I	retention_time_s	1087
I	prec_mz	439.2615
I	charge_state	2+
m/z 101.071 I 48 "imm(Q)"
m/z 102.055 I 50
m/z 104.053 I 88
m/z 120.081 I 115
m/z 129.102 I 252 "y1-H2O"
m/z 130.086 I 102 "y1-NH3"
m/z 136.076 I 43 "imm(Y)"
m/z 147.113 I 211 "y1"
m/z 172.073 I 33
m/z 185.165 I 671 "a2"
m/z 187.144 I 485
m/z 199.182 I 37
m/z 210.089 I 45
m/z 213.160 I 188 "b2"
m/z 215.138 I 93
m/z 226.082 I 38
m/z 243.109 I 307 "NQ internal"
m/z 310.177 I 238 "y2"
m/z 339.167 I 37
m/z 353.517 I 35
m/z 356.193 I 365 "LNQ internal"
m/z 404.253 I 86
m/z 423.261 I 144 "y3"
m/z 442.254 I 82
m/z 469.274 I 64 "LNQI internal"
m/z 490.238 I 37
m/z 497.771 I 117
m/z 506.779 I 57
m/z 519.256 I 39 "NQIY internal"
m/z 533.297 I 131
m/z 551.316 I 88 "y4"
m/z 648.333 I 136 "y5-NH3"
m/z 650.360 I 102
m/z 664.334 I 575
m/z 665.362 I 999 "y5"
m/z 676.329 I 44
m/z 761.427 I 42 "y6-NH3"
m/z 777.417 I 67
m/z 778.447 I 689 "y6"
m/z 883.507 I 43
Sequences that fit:
  VLNQIYK [0.99]
Modified residues: none; Matched intensity: 66%; Bond coverage: 6 of 6; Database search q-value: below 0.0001; Organism: Cellulophaga lytica; Neutral mass: 876.508 Da; Order not fixed by the main ion series: none
Probable second peptide in the scan: TLMESGIK/2 at m/z 439.74, with b2 215.138, y4 404.253, y5 533.297, y6 664.334, y7 777.417

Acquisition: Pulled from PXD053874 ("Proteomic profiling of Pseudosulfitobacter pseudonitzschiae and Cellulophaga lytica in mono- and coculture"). Species in the dataset: Cellulophaga lytica and Pseudosulfitobacter pseudonitzschiae. Sample conditions: material: cells from agar colonies; medium: RMAR agar (1.2% agar). For digestion, trypsin was used. Acquired on Orbitrap Exploris 480 with HCD.